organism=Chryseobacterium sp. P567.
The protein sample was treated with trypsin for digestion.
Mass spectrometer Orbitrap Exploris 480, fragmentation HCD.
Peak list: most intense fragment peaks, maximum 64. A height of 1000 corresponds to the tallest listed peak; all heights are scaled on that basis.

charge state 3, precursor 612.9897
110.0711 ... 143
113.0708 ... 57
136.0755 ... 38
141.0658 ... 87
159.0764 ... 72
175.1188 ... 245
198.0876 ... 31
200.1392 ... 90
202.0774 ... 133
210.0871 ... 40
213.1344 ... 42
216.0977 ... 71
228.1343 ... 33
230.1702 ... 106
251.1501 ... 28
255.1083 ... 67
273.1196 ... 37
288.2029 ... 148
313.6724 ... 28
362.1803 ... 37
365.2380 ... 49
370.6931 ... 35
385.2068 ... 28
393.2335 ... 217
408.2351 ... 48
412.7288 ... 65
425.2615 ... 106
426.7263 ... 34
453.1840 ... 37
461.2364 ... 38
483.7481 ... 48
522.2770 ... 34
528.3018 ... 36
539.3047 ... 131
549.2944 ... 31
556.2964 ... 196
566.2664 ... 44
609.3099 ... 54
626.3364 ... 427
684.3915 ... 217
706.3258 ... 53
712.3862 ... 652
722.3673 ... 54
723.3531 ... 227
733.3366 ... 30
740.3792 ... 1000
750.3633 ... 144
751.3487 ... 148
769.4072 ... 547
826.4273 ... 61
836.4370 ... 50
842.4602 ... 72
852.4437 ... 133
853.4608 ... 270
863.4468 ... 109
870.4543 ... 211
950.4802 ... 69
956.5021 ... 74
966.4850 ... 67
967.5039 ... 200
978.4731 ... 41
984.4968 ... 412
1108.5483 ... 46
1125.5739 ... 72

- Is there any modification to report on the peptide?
  Yes, the peptide has a TMT 6/10/11-plex tag on the N-terminus.

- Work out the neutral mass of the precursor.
  The calculation (m/z − 1.00728) × 3 returns 1835.947 Da.

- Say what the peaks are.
  175.1188 (y1 +R); 288.2029 (y2 +L); 425.2615 (y3 +H); 213.1344 (y3²⁺); 539.3047 (y4 +N); 626.3364 (y5 +S); 313.6724 (y5²⁺); 740.3792 (y6 +N); 370.6931 (y6²⁺); 853.4608 (y7 +I); 967.5039 (y8 +N); 1125.5739 (y10 +GT); 393.2335 (b1 +(tmt)-Y); 556.2964 (b2 +Y); 712.3862 (b4 +GV); 769.4072 (b5 +G); 870.4543 (b6 +T); 984.4968 (b7 +N); 408.2351 (y3-NH3); 522.2770 (y4-NH3); 609.3099 (y5-NH3); 722.3673 (y6-H2O); 723.3531 (y6-NH3); 362.1803 (y6-NH3²⁺); 836.4370 (y7-NH3); 950.4802 (y8-NH3); 1108.5483 (y10-NH3); 852.4437 (b6-H2O); 966.4850 (b7-H2O); 365.2380 (a1); 528.3018 (a2); 684.3915 (a4); 842.4602 (a6); 956.5021 (a7); 141.0658 (GT-H2O internal); 159.0764 (GT internal); 198.0876 (TN-H2O internal); 200.1392 (NI-CO internal); 216.0977 (TN internal); 228.1343 (NI internal); 251.1501 (HL internal); 255.1083 (GTN-H2O internal); 273.1196 (GTN internal); 453.1840 (NSNH internal); 110.0711 (immonium H); 136.0755 (immonium Y); 230.1702 (whole tag)

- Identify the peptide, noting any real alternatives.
  (tmt)-YYGVGTNINSNHLR, almost certain, 99%

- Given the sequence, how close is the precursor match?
  Theory gives m/z 612.9900; the error is then -0.5 ppm.